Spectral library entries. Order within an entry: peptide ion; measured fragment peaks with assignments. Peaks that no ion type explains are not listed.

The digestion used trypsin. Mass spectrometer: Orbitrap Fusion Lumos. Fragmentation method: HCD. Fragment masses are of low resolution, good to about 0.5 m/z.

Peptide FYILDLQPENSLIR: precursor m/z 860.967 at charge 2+
283.09	30	a2
311.13	46	b2
424.26	16	b3
602.36	9	y5
652.35	9	b5
828.49	100	y7
829.51	44	y7 13C
938.54	7	y8-18
939.49	12	y8-17
956.54	48	y8
957.56	14	y8 13C
1069.66	36	y9
1070.65	14	y9 13C
1167.56	6	y10-17
1184.69	42	y10
1185.67	20	y10 13C
1297.74	40	y11
1298.75	22	y11 13C
1410.87	12	y12
1411.89	8	y12 13C
P(correct): 0.99

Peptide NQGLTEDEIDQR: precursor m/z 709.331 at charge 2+
175.11	6	y1
215.19	4	a2
226.14	25	b2-17
243.16	45	b2
283.11	12	b3-17
286.22	4	y2-17
300.15	33	b3
303.22	67	y2
385.25	7	a4
413.25	5	b4
418.24	12	y3
497.29	4	b5-17
531.32	11	y4
532.22	3	y4 13C
643.51	12	y11-18(2+) or b6
660.39	29	y5
661.46	7	y5 13C
775.39	37	y6
776.41	8	y6 13C
886.45	6	y7-18
904.48	40	y7
905.45	13	y7 13C
987.54	5	y8-18
1005.53	97	y8
1006.49	40	y8 13C
1118.59	21	y9
1119.50	11	y9 13C
1157.59	7	y10-18
1175.59	100	y10
1176.58	55	y10 13C
1286.63	3	y11-17
P(correct): 0.99